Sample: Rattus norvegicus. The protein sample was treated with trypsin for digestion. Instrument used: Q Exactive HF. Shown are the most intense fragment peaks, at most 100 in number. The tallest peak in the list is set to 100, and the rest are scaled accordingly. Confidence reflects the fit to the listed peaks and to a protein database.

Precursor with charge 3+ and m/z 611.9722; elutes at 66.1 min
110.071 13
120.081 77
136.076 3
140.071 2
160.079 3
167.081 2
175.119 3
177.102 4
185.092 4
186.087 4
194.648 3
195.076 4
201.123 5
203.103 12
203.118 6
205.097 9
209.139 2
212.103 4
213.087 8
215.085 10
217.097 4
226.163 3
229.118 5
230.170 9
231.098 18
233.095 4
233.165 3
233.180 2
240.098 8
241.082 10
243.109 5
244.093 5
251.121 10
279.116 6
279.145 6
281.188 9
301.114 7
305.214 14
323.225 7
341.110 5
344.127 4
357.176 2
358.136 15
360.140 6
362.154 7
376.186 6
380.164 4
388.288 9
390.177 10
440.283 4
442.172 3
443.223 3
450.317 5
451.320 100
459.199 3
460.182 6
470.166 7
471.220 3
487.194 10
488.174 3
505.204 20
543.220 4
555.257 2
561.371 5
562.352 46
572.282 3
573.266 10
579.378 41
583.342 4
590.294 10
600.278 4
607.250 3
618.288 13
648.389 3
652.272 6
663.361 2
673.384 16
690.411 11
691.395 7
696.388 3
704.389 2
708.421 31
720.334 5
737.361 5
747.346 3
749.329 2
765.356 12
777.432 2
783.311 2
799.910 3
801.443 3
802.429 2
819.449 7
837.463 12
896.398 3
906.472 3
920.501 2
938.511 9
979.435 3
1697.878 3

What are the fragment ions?
451.320 y1+, 226.163 y1++, 579.378 y2+, 708.421 y3+, 837.463 y4+, 938.511 y5+, 205.097 b2+, 390.177 b4+, 505.204 b5+, 618.288 b6+, 765.356 b7+, 896.398 b8+, 561.371 y2-H2O+, 562.352 y2-NH3+, 690.411 y3-H2O+, 691.395 y3-NH3+, 819.449 y4-H2O+, 920.501 y5-H2O+, 487.194 b5-H2O+, 488.174 b5-NH3+, 600.278 b6-H2O+, 747.346 b7-H2O+, 979.435 b9-H2O+, 177.102 a2+, 590.294 a6+, 737.361 a7+, 186.087 int. GQ, 201.123 int. DI-CO, 203.103 int. TE-CO, 213.087 int. TE-H2O, 215.085 int. MT-H2O, 229.118 int. DI, 231.098 int. TE, 233.095 int. MT, 243.109 int. GGQ, 244.093 int. QD, 251.121 int. FM-CO, 279.116 int. FM, 301.114 int. GQD, 357.176 int. QDI, 358.136 int. GGQD, 360.140 int. TEE, 362.154 int. FMT-H2O, 376.186 int. DIF, 380.164 int. FMT, 120.081 Imm-F, 305.214 cleaved tag

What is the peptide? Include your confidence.
FGGQDIFMTEEQK(+304.21) [firm, 99%]

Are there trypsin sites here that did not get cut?
Missed cleavages: none.

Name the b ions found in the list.
b2, b4, b5, b6, b7 and b8.

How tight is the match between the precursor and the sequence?
The computed m/z is 611.9719; the error is therefore +0.5 ppm.